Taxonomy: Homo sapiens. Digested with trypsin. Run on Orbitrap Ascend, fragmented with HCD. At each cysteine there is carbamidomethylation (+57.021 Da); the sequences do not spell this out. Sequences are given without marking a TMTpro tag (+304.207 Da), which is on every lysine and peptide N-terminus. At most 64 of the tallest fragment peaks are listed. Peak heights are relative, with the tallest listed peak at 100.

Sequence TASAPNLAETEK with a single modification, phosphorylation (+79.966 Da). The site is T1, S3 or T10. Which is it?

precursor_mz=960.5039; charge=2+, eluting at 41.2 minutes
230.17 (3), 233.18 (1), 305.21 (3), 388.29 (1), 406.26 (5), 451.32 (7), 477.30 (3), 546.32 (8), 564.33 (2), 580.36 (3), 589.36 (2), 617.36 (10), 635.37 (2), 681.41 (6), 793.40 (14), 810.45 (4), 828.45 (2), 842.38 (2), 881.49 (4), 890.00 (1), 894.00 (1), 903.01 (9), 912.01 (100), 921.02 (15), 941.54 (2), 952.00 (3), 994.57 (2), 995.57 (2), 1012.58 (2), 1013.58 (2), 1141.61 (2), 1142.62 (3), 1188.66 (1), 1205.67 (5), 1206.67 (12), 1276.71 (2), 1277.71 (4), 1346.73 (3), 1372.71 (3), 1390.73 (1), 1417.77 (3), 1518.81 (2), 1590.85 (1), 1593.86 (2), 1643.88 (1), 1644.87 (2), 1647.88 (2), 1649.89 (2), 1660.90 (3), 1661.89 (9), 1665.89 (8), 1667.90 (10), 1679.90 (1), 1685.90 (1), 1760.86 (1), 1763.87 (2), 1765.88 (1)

Position of the modification: S3. Written out: TAS[Phospho]APNLAETEK. With the modification on S3 there is a fit to b1 at 406.26 and b2 at 477.30; with it on T1 there is not. For y3 at 681.41, y5 at 881.49 and y8 at 1205.67, S3 gives a match and placement on T10 gives none.

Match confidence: secure
Marked peaks: y1 +K 451.32; y2 +E 580.36; y3 +T 681.41; y4 +E 810.45; y5 +A 881.49; y6 +L 994.57; y8 +PN 1205.67; y9 +A 1276.71; b1 +T 406.26; b2 +A 477.30; b3-H3PO4 546.32; b4-H3PO4 617.36; b6-H3PO4 828.45; b7-H3PO4 941.54; b8-H3PO4 1012.58; b9-H3PO4 1141.61; whole tag 305.21